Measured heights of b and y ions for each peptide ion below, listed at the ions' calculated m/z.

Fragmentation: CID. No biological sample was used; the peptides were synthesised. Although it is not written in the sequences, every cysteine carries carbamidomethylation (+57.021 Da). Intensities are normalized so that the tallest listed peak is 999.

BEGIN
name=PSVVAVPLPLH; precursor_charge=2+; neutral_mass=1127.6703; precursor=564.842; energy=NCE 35
1) 185.0921 30 = b2
2) 269.1608 20 = y2
3) 284.1605 250 = b3
4) 288.6788 20 = y5 2+
5) 338.2130 20 = y6 2+
6) 366.2136 330 = y3
7) 373.7316 30 = y7 2+
8) 383.2289 210 = b4
9) 423.2658 40 = y8 2+
10) 454.2660 300 = b5
11) 472.8000 30 = y9 2+
12) 479.2976 90 = y4
13) 516.3160 80 = y10 2+
14) 553.3344 749 = b6
15) 576.3504 999 = y5
16) 650.3872 30 = b7
17) 675.4188 440 = y6
18) 746.4559 569 = y7
19) 763.4713 120 = b8
20) 845.5244 230 = y8
21) 860.5240 10 = b9
22) 944.5928 90 = y9
23) 973.6081 80 = b10
24) 1031.6248 20 = y10
END

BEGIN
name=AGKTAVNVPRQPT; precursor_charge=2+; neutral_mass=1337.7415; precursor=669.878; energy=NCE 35
1) 217.1183 40 = y2
2) 257.1608 30 = b3
3) 321.6821 20 = b7 2+
4) 345.1768 10 = y3
5) 358.2085 60 = b4
6) 419.7427 10 = b9 2+
7) 429.2456 80 = b5
8) 491.2774 10 = y9 2+
9) 497.7932 40 = b10 2+
10) 501.2780 50 = y4
11) 528.3140 210 = b6
12) 561.8226 90 = b11 2+
13) 598.3307 999 = y5
14) 605.8488 120 = y11 2+
15) 610.3489 260 = b12 2+
16) 634.3595 120 = y12 2+
17) 642.3569 140 = b7
18) 697.3992 170 = y6
19) 741.4254 350 = b8
20) 811.4421 390 = y7
21) 838.4781 20 = b9
22) 910.5105 210 = y8
23) 981.5476 190 = y9
24) 994.5792 50 = b10
25) 1082.5953 210 = y10
26) 1122.6378 130 = b11
END

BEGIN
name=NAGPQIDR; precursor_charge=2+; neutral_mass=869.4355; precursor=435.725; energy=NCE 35
1) 175.1190 20 = y1
2) 186.0873 390 = b2
3) 243.1088 140 = b3
4) 290.1459 100 = y2
5) 314.6743 130 = y5 2+
6) 343.1850 260 = y6 2+
7) 378.7036 220 = y7 2+
8) 403.2299 60 = y3
9) 468.2201 20 = b5
10) 531.2885 20 = y4
11) 581.3042 30 = b6
12) 628.3413 460 = y5
13) 685.3628 999 = y6
14) 696.3311 30 = b7
15) 756.3999 10 = y7
END